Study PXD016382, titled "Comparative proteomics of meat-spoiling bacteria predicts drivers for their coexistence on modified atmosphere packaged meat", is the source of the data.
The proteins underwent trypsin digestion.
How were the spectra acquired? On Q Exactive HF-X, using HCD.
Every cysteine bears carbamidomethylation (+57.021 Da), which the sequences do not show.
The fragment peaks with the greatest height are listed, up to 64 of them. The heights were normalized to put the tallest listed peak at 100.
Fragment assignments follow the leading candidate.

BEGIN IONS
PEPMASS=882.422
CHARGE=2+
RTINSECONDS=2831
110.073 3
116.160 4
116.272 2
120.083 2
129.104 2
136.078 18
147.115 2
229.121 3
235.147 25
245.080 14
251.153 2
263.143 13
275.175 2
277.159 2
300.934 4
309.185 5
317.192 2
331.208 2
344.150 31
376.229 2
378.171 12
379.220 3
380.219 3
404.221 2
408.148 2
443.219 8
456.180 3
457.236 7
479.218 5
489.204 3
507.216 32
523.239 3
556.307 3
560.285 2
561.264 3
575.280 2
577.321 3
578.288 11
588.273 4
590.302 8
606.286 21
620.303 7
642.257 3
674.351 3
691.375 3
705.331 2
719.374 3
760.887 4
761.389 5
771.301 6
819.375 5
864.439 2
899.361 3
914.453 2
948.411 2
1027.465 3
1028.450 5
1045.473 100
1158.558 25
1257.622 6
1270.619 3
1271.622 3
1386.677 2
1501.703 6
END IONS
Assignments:
m/z 129.104: y1-H2O
m/z 136.078: imm Y
m/z 147.115: y1
m/z 229.121: internal-EV
m/z 235.147: a2
m/z 245.080: internal-DE
m/z 263.143: b2
m/z 275.175: y2
m/z 344.150: internal-VDE
m/z 378.171: b3
m/z 404.221: y3
m/z 443.219: internal-VDEV
m/z 456.180: internal-PEND
m/z 457.236: internal-DEVI
m/z 479.218: a4
m/z 489.204: b4-H2O
m/z 507.216: b4
m/z 523.239: y8²⁺
m/z 578.288: a5
m/z 588.273: b5-H2O
m/z 590.302: y4
m/z 606.286: b5
m/z 642.257: internal-PENDW
m/z 691.375: a6
m/z 705.331: y5
m/z 719.374: b6
m/z 771.301: internal-PENDWE
m/z 819.375: y6
m/z 948.411: y7
m/z 1027.465: y8-H2O
m/z 1028.450: y8-NH3
m/z 1045.473: y8
m/z 1158.558: y9
m/z 1257.622: y10
m/z 1386.677: y11
m/z 1501.703: y12
ID: YVDEVIPENDWEQK
Reliability: 99%
Elemental formula: C79H114N18O28 | Protein's organism: Brochothrix thermosphacta | Precursor neutral mass: 1762.829 Da